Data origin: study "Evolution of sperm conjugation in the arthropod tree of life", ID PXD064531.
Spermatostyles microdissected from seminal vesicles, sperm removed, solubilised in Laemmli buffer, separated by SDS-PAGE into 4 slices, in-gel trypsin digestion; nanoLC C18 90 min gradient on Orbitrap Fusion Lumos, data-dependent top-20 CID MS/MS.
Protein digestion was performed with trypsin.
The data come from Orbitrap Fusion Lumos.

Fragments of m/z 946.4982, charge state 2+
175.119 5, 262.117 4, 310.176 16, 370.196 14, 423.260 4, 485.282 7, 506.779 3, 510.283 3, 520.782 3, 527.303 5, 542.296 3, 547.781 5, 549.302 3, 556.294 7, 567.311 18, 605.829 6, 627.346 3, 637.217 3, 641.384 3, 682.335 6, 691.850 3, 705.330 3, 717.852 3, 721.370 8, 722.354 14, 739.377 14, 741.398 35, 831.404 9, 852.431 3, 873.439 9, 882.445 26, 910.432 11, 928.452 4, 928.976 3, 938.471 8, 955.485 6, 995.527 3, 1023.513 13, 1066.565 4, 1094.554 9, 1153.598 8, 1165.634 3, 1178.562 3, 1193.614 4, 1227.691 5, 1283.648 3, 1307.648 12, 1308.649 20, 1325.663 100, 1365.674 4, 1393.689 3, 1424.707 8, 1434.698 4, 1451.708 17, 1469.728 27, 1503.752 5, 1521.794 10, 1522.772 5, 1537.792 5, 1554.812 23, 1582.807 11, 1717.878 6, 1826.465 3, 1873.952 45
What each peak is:
310.176	y2
423.260	y3
510.283	y4
520.782	b9^2
527.303	b4
547.781	b10-NH3^2
549.302	y5-H2O
556.294	b10^2
567.311	y5
605.829	b11^2
682.335	y6
691.850	b13^2
721.370	b6-H2O
722.354	b6-NH3
739.377	b6
852.431	y8
873.439	b16^2
910.432	b8-NH3
1023.513	b9-NH3
1066.565	y10
1094.554	b10-NH3
1153.598	y11
1193.614	b11-NH3
1307.648	b12-H2O
1308.649	b12-NH3
1325.663	b12
1365.674	y13
1451.708	b14-H2O
1469.728	b14
1503.752	y14-H2O
1521.794	y14
1554.812	a15
1582.807	b15
1717.878	y16-H2O
Peptide: RVDRPDSTIAVDGSLYK 99%
Theoretical neutral mass: 1890.9799 Da | Matched intensity: 64% | Neutral mass: 1890.982 Da | Order not shown by the fragments: R1-D3, P5-D6, T8-I9